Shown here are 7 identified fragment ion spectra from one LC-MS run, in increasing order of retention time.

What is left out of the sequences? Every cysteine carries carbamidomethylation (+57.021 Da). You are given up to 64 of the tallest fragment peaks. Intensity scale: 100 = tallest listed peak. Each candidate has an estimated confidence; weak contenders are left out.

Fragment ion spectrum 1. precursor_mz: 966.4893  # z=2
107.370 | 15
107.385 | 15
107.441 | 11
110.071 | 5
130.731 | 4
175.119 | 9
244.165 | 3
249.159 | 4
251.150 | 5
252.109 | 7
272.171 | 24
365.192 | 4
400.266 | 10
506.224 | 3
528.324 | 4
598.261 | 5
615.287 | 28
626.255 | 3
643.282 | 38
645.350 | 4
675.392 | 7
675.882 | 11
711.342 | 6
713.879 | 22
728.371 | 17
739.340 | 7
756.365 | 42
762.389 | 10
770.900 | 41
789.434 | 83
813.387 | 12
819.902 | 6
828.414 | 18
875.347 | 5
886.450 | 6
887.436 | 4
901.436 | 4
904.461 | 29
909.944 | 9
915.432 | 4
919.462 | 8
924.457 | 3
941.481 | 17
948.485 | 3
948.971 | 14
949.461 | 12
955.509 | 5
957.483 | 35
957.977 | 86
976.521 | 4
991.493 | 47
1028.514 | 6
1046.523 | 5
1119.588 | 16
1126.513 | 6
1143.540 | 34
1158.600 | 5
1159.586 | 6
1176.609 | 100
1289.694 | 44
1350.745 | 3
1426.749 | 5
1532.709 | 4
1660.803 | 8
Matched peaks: 110.071 is imm H, 175.119 is y1, 249.159 is a2, 251.150 is internal HL, 252.109 is internal NH, 272.171 is y2, 365.192 is internal NHL, 400.266 is y3, 506.224 is b4, 528.324 is y4, 615.287 is a5, 626.255 is b5-NH3, 643.282 is b5, 645.350 is y11^2, 675.392 is y5, 713.879 is y12^2, 728.371 is a6, 739.340 is b6-NH3, 756.365 is b6, 762.389 is y13-NH3^2, 770.900 is y13^2, 789.434 is y6, 813.387 is b7, 819.902 is y14-NH3^2, 828.414 is y14^2, 887.436 is y7-NH3, 901.436 is y15-NH3^2, 904.461 is y7, 909.944 is y15^2, 924.457 is b8-NH3, 941.481 is b8, 957.483 is parent-H2O^2, 957.977 is parent-NH3^2, 991.493 is y8, 1028.514 is b9, 1119.588 is y9, 1126.513 is b10-NH3, 1143.540 is b10, 1158.600 is y10-H2O, 1159.586 is y10-NH3, 1176.609 is y10, 1289.694 is y11, 1426.749 is y12, 1532.709 is b13, 1660.803 is b14
Hits:
1. LYDNHLGKSN(deam)NFQKPR (0.99)
PTMs: deamidation on N10; Taxon: Homo sapiens

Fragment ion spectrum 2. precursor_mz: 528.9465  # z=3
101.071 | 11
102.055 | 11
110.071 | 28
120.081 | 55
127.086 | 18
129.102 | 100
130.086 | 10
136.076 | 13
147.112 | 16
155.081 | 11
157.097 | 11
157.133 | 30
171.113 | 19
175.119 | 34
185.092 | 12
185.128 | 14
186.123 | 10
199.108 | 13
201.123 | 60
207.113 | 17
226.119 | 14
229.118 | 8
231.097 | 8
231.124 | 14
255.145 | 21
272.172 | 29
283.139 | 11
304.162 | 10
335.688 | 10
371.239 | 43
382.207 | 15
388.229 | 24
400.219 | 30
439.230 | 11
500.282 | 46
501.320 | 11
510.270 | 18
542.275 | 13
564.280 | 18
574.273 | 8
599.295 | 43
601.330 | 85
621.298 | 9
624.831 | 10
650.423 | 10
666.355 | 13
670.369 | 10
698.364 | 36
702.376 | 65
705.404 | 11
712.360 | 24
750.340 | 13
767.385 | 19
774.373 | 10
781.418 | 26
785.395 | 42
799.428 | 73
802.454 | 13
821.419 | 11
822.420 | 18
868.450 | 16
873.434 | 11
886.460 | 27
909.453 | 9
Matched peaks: 101.071 is imm Q, 102.055 is imm E, 127.086 is internal GP-CO, 129.102 is internal GV-CO, 155.081 is internal GP, 157.097 is internal GV, 171.113 is internal PT-CO, 175.119 is y1, 185.092 is internal SP, 186.123 is y3^2, 199.108 is internal PT, 201.123 is internal EV-CO, 226.119 is internal PQ, 229.118 is internal EV, 231.097 is internal TE, 255.145 is y2-NH3, 272.172 is y2, 283.139 is internal GPQ, 371.239 is y3, 382.207 is internal PQGV, 400.219 is y7^2, 500.282 is y4, 542.275 is b5, 599.295 is b6, 601.330 is y5, 670.369 is a7, 698.364 is b7, 702.376 is y6, 767.385 is b8-H2O, 781.418 is y7-H2O, 785.395 is b8, 799.428 is y7, 868.450 is y8-H2O, 886.460 is y8
Hits:
1. KMGPQGVSPTTEVPR picked at isotope +1 (0.99)
PTMs: none; Taxon: Homo sapiens

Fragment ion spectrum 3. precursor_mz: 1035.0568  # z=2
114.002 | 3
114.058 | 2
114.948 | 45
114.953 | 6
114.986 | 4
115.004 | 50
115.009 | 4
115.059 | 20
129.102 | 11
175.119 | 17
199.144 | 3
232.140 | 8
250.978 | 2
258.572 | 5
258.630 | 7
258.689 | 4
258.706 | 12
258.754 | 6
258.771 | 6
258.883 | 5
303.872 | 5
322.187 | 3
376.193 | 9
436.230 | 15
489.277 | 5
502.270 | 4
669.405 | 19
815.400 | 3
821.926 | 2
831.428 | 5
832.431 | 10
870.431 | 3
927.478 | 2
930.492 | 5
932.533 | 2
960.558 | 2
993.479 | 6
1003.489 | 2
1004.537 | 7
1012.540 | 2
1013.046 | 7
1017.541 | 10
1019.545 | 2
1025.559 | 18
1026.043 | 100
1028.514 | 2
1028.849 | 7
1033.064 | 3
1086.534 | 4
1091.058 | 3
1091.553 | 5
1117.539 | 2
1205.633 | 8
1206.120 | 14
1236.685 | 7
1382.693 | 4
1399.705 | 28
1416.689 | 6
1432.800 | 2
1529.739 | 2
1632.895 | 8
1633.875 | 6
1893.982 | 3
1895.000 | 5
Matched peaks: 175.119 is y1, 199.144 is b2, 322.187 is y2, 436.230 is y3, 669.405 is b6, 815.400 is y7-NH3, 821.926 is y15^2, 832.431 is y7, 870.431 is y16-NH3^2, 1003.489 is y9, 1025.559 is parent-H2O^2, 1026.043 is parent-NH3^2, 1117.539 is y10, 1236.685 is b12, 1382.693 is y13-NH3, 1399.705 is y13, 1432.800 is b14, 1632.895 is b16, 1893.982 is b18, 1895.000 is b18 M+1
Hits:
1. VVLNSRPGKNGNPVAENFR picked at isotope +1 (0.99)
PTMs: none; Taxon: Homo sapiens

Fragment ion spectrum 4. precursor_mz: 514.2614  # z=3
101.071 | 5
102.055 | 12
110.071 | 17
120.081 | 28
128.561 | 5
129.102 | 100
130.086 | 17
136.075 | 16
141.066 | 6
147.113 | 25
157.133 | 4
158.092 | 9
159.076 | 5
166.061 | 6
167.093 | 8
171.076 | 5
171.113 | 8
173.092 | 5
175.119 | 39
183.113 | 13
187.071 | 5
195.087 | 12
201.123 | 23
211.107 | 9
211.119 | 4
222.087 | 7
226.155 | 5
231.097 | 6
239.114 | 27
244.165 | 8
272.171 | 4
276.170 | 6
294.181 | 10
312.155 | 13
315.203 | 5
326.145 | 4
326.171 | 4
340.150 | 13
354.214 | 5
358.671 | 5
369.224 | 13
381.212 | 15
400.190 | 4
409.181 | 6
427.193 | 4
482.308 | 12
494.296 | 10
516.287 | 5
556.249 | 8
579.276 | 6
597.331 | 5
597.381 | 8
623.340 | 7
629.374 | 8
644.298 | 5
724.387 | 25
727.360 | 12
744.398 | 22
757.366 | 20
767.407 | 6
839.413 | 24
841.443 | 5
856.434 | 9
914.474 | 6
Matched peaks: 102.055 is imm E, 110.071 is imm H, 120.081 is imm F, 129.102 is y1-H2O, 130.086 is y1-NH3, 147.113 is y1, 211.119 is a2, 239.114 is b2, 276.170 is y2-H2O, 294.181 is y2, 326.145 is b3, 381.212 is y3, 400.190 is b7-H2O^2, 409.181 is b4-H2O, 427.193 is b4, 494.296 is y4, 556.249 is b5-H2O, 623.340 is y5, 724.387 is y6, 839.413 is y7
Hits:
1. THSTFKN(deam)TEISFK (0.98)
PTMs: deamidation on N7; Taxon: Homo sapiens

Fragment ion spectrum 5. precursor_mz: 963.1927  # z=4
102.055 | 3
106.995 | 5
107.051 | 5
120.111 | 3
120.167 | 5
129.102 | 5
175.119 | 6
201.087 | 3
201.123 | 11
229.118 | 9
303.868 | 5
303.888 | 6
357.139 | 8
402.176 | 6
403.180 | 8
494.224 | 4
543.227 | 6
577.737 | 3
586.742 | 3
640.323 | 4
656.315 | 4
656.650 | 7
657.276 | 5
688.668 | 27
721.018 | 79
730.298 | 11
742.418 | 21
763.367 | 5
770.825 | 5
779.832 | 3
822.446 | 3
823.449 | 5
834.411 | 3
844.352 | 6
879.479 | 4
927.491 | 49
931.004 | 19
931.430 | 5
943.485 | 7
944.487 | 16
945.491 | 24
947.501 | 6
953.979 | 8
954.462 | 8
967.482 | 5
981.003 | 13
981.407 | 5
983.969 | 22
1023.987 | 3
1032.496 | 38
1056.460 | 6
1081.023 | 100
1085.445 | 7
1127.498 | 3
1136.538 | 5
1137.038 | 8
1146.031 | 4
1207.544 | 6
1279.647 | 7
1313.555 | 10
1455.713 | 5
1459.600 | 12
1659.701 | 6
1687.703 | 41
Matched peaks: 102.055 is imm E, 175.119 is y1, 201.087 is internal EA, 201.123 is a2, 229.118 is b2, 494.224 is internal PPPSD, 640.323 is y13^2, 656.315 is y20^3, 656.650 is y20^3 M+1, 657.276 is b13^2, 688.668 is y21^3, 721.018 is y22^3, 742.418 is y7, 770.825 is b16-H2O^2, 779.832 is b16^2, 834.411 is y17^2, 844.352 is b17^2, 879.479 is y8, 931.430 is y29^3, 983.969 is y20^2, 1023.987 is y21-NH3^2, 1032.496 is y21^2, 1056.460 is b10, 1081.023 is y22^2, 1127.498 is b11, 1136.538 is y23-H2O^2, 1137.038 is y23-NH3^2, 1279.647 is y13, 1313.555 is b13, 1659.701 is a17, 1687.703 is b17
Hits:
1. VEPTDRDGGEAGESSAEPPPSDMGTVGGQASHPQTLGAR picked at isotope +2 (0.90)
PTMs: none; Taxon: Homo sapiens

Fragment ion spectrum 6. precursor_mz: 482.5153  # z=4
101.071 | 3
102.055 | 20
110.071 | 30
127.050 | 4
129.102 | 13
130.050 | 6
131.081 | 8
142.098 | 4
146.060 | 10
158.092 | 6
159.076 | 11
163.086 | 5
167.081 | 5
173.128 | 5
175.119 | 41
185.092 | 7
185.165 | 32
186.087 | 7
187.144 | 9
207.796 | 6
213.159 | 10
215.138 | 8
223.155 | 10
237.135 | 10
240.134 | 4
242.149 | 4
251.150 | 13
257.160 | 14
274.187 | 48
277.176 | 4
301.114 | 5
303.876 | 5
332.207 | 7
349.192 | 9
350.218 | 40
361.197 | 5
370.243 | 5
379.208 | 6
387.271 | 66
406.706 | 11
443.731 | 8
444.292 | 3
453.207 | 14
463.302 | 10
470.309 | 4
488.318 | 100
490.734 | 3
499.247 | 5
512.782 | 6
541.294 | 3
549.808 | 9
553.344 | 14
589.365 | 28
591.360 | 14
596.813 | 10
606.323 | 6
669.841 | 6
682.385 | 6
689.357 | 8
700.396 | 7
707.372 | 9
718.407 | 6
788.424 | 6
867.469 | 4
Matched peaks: 101.071 is imm Q, 102.055 is imm E, 110.071 is imm H, 158.092 is y1-NH3, 175.119 is y1, 185.165 is a2, 186.087 is internal GQ, 187.144 is internal TL-CO, 213.159 is b2, 215.138 is internal TL, 223.155 is internal HL-CO, 237.135 is internal VH, 242.149 is internal LQ, 251.150 is internal HL, 257.160 is y2-NH3, 274.187 is y2, 301.114 is internal DGQ, 332.207 is b3-H2O, 350.218 is b3, 361.197 is b9^3, 370.243 is y3-NH3, 379.208 is internal HLQ, 387.271 is y3, 443.731 is y8-NH3^2, 463.302 is b4, 470.309 is y4-H2O, 488.318 is y4, 512.782 is b8^2, 541.294 is b9^2, 589.365 is y5, 591.360 is b5, 596.813 is b10-NH3^2, 669.841 is b11^2, 700.396 is y6-H2O, 718.407 is y6
Hits:
1. LVHLQKW(kyn)DGQETTLVR (0.85)
PTMs: oxidation to kynurenine on W7; Taxon: Homo sapiens

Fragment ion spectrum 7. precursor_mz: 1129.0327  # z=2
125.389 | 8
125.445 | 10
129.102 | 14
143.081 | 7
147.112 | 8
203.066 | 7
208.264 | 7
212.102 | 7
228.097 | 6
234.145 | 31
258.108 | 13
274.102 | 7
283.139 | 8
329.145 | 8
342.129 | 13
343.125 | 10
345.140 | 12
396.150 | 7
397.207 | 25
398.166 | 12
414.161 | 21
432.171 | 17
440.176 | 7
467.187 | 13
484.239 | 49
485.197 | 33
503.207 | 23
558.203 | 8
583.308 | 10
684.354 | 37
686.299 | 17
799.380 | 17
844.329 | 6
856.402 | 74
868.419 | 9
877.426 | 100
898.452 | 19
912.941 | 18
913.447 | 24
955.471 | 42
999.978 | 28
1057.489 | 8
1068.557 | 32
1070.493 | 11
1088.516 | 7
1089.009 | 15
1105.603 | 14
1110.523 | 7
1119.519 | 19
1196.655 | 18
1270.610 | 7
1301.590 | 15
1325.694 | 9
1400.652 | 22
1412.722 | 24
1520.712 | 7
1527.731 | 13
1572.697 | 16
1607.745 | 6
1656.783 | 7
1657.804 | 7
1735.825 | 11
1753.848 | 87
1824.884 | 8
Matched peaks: 129.102 is y1-H2O, 143.081 is b2, 147.112 is y1, 203.066 is internal DS, 234.145 is y2, 258.108 is b3, 274.102 is internal ADS, 342.129 is internal PED, 345.140 is b4, 397.207 is y3, 414.161 is b5-H2O, 432.171 is b5, 484.239 is y4, 485.197 is b6-H2O, 503.207 is b6, 558.203 is internal PEDSE, 583.308 is y5, 684.354 is y6, 686.299 is internal PEDSEK, 799.380 is y7, 844.329 is b9, 856.402 is y8, 868.419 is y16-H2O^2, 877.426 is y16^2, 912.941 is y17^2, 913.447 is y17^2 M+1, 955.471 is y9, 999.978 is y19^2, 1057.489 is y20^2, 1068.557 is y10, 1119.519 is parent-H2O^2, 1196.655 is y11, 1301.590 is b13, 1325.694 is y12, 1400.652 is b14, 1412.722 is y13, 1572.697 is b16, 1656.783 is y15, 1735.825 is y16-H2O, 1753.848 is y16, 1824.884 is y17
Hits:
1. AADSSAPEDSEKLVGDTVSYSK picked at isotope +1 (0.99)
PTMs: none; Taxon: Homo sapiens

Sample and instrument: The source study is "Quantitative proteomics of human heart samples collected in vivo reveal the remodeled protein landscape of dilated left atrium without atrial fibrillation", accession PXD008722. Origin (species): Homo sapiens. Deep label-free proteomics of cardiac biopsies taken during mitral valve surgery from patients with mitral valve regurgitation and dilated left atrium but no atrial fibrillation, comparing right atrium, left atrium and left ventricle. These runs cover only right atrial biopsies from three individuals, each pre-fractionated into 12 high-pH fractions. Recorded for this sample: material: right atrium biopsy; clinical group: mitral valve regurgitation; fraction: 4. Proteins were subjected to digestion with trypsin. The peptide ions were fragmented by HCD; the mass spectrometer was Q Exactive.